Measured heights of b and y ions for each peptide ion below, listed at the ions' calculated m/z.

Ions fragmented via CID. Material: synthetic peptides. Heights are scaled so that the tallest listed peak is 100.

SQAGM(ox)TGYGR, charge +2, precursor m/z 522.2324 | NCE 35
175.119 2 y1+; 216.098 38 b2+;
232.140 9 y2+; 287.135 16 b3+;
344.156 1 b4+; 395.204 6 y3+;
414.687 5 y8++; 452.225 12 y4+;
478.716 4 y9++; 491.192 4 b5+;
553.273 14 y5+; 592.240 4 b6+;
649.261 2 b7+; 700.308 4 y6+;
757.330 41 y7+; 812.324 5 b8+;
828.367 100 y8+; 869.346 1 b9+

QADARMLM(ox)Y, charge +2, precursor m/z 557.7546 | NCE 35
182.081 24 y1+; 200.103 3 b2+;
315.130 3 b3+; 329.117 46 y2+;
386.167 1 b4+; 393.700 4 b7++;
400.693 1 y6++; 442.201 8 y3+;
458.207 20 y7++; 467.218 100 b8++;
493.725 2 y8++; 542.268 5 b5+;
573.241 6 y4+; 673.309 4 b6+;
729.342 8 y5+; 786.393 18 b7+;
800.379 7 y6+; 915.406 17 y7+;
933.428 6 b8+; 986.443 2 y8+

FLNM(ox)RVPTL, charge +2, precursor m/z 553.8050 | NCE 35
233.150 18 y2+; 261.160 8 b2+;
330.202 55 y3+; 366.707 1 y6++;
375.203 5 b3+; 389.207 5 b6++;
423.729 29 y7++; 429.271 8 y4+;
437.734 9 b7++; 480.271 15 y8++;
488.258 69 b8++; 522.238 6 b4+;
585.372 6 y5+; 678.339 6 b5+;
732.407 5 y6+; 777.408 100 b6+;
846.450 33 y7+; 975.508 4 b8+

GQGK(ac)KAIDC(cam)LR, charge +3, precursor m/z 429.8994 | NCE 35
186.087 8 b2+; 282.134 2 y4++;
288.203 1 y2+; 338.676 2 y5++;
363.219 8 b7++; 413.214 5 b4+;
420.732 6 b8++; 438.242 1 y7++;
448.234 4 y3+; 523.295 4 y8++;
541.309 2 b5+; 551.805 100 y9++;
557.290 1 b10++; 563.261 17 y4+;
612.346 2 b6+; 676.345 2 y5+

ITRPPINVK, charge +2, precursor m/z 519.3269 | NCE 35
147.113 2 y1+; 215.139 7 b2+;
246.181 18 y2+; 360.224 13 y3+;
371.240 53 b3+; 396.740 38 b7++;
412.261 6 y7++; 446.274 41 b8++;
462.785 11 y8++; 468.293 2 b4+;
473.308 2 y4+; 565.346 2 b5+;
570.361 3 y5+; 667.414 74 y6+;
678.430 44 b6+; 792.473 100 b7+;
823.515 7 y7+; 891.541 89 b8+;
924.562 6 y8+

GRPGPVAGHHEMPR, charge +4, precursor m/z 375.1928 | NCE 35
175.119 1 y1+; 214.130 1 b2+;
233.132 19 b5++; 272.172 1 y2+;
282.666 50 b6++; 312.149 10 y8+++;
318.185 14 b7++; 335.160 2 y5++;
346.696 3 b8++; 365.853 5 b11+++;
368.204 9 b4+; 403.212 1 y3+;
403.690 5 y6++; 415.225 3 b9++;
428.880 5 y12+++; 432.201 15 y7++;
467.719 100 y8++; 483.754 2 b10++;
517.253 14 y9++; 532.255 1 y4+;
564.325 3 b6+; 565.780 2 y10++;
669.314 1 y5+

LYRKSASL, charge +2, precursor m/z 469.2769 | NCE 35
219.134 13 y2+; 277.155 2 b2+;
290.171 2 y3+; 324.695 2 b5++;
331.203 1 y6++; 360.214 13 b6++;
377.203 3 y4+; 403.730 33 b7++;
412.735 100 y7++; 433.256 6 b3+;
505.298 4 y5+; 561.351 10 b4+;
648.383 6 b5+; 661.399 7 y6+;
719.420 22 b6+; 806.452 5 b7+;
824.462 8 y7+

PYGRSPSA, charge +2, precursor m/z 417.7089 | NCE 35
261.123 16 b2+; 274.140 3 y3+;
281.143 2 b5++; 329.669 3 b6++;
361.172 2 y4+; 369.182 4 y7++;
373.185 22 b7++; 474.246 3 b4+;
517.273 2 y5+; 561.278 4 b5+;
574.294 100 y6+; 737.358 42 y7+

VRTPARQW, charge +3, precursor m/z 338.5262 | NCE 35
128.592 2 b2++; 179.116 2 b3++;
205.097 24 y1+; 227.642 15 b4++;
256.177 5 b2+; 263.161 27 b5++;
329.177 26 y5++; 333.156 100 y2+;
341.211 1 b6++; 357.224 10 b3+;
379.701 4 y6++; 405.241 83 b7++;
457.751 9 y7++; 489.257 31 y3+;
525.314 2 b5+; 560.294 6 y4+

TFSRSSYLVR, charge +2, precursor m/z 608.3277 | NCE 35
175.119 17 y1+; 249.123 11 b2+;
274.187 6 y2+; 336.155 2 b3+;
362.703 2 y6++; 387.271 10 y3+;
415.196 1 b7++; 440.754 6 y7++;
471.738 14 b8++; 484.270 18 y8++;
492.257 20 b4+; 521.272 5 b9++;
550.335 15 y4+; 557.804 11 y9++;
579.289 11 b5+; 637.367 21 y5+;
666.321 5 b6+; 724.399 75 y6+;
829.384 25 b7+; 942.468 70 b8+;
967.532 2 y8+; 1041.536 100 b9+

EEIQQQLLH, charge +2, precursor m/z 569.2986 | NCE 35
259.092 13 b2+; 269.161 29 y2+;
372.177 7 b3+; 382.245 62 y3+;
383.714 45 y6++; 440.256 71 y7++;
500.235 7 b4+; 504.777 2 y8++;
510.303 65 y4+; 628.294 6 b5+;
638.362 100 y5+; 756.352 7 b6+;
766.421 44 y6+; 869.436 4 b7+;
879.505 23 y7+; 982.520 7 b8+

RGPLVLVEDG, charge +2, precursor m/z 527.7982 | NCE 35
191.066 15 y2+; 318.713 5 b6++;
320.109 27 y3+; 368.247 32 b7++;
419.177 27 y4+; 424.267 12 b4+;
432.769 38 b8++; 490.282 88 b9++;
523.335 7 b5+; 631.330 4 y6+;
636.419 52 b6+; 735.488 100 b7+;
864.530 56 b8+

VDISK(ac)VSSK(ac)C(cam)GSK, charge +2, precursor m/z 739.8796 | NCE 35
234.145 1 y2+; 291.166 5 y3+;
328.187 2 b3+; 415.219 2 b4+;
451.197 23 y4+; 514.785 1 b9++;
532.774 2 y9++; 576.290 9 y10++;
585.324 20 b5+; 621.302 14 y5+;
623.311 2 b11++; 632.832 23 y11++;
666.827 14 b12++; 684.393 36 b6+;
690.345 3 y12++; 708.334 32 y6+;
771.425 6 b7+; 795.367 100 y7+;
858.457 3 b8+; 894.435 58 y8+;
1028.562 9 b9+; 1064.541 16 y9+;
1151.573 16 y10+; 1188.593 8 b10+;
1245.614 3 b11+; 1332.646 9 b12+